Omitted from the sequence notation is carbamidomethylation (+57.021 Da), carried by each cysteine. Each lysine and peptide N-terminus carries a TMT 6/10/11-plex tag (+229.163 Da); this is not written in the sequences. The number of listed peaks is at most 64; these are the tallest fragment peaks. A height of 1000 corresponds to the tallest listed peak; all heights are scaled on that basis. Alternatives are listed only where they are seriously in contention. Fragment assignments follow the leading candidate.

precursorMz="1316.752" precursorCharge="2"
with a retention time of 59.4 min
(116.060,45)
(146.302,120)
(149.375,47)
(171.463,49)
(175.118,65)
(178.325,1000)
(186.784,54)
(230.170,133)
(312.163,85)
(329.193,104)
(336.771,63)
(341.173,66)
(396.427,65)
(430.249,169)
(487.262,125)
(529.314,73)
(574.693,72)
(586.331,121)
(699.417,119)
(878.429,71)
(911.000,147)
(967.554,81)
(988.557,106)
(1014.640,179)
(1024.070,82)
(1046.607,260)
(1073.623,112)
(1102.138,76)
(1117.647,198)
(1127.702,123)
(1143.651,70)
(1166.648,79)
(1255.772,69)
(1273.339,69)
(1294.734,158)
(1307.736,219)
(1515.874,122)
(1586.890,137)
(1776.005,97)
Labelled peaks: y1 = 175.118; intact tag = 230.170; y3-NH3 = 312.163; y3 = 329.193; b2 = 430.249; y5 = 487.262; b3 = 529.314; y6 = 586.331; y7 = 699.417; b12++ = 911.000; b13++ = 967.554; y16++ = 988.557; b5 = 1014.640; y10 = 1046.607; b15++ = 1073.623; b16++ = 1102.138; y11 = 1117.647; b6 = 1127.702; b17-H2O++ = 1143.651; y19++ = 1166.648; b7 = 1255.772; parent-H2O++ = 1307.736; b9 = 1515.874; b10 = 1586.890
Putative peptide: AEVQKLQMEAPHIIVGTPGR
Confidence: very high
Formula: C111[13C]8H200N30[15N]2O32S
Intensity explained: 59%
Bonds covered: 16 of 19
Precursor neutral mass: 2631.489 Da

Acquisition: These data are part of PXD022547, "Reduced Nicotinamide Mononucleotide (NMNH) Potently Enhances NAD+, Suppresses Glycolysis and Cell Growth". The biological source of the sample is Homo sapiens. Conditions of this sample: material: cultured cells. Digested with trypsin. MS/MS on Orbitrap Fusion Lumos, fragmentation by HCD.